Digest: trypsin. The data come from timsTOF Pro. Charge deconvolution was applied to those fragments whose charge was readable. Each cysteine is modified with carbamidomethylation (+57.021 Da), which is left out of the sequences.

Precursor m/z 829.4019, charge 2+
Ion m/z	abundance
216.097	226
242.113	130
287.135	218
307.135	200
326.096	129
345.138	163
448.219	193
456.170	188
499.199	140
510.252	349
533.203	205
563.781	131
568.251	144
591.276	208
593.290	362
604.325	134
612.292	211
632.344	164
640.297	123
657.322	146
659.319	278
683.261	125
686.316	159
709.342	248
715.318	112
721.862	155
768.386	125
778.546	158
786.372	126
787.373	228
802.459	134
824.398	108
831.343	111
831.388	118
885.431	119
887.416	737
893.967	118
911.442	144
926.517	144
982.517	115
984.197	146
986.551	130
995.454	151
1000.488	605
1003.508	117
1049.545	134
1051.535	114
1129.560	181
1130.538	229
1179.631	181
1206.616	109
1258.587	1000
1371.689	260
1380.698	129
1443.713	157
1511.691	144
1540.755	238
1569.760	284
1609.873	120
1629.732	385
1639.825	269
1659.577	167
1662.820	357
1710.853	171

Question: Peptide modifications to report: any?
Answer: No reportable modification.

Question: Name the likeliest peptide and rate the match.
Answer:
  SQALEELTEFYEAK	high, 99%

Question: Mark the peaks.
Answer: 510.252 [y4], 657.322 [y5], 786.372 [y6], 887.416 [y7], 1000.488 [y8], 1129.560 [y9], 1258.587 [y10], 1371.689 [y11], 721.862 [y12++], 216.097 [b2], 287.135 [b3], 1511.691 [b13], 640.297 [b6-H2O], 1130.538 [b10-H2O]

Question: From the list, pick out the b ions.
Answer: b2, b3 and b13.

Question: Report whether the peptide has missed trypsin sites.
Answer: The peptide contains none.

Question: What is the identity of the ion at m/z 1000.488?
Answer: The ion observed at m/z 1000.488 is y8. It represents the last 8 residues (LTEFYEAK), charge 1+.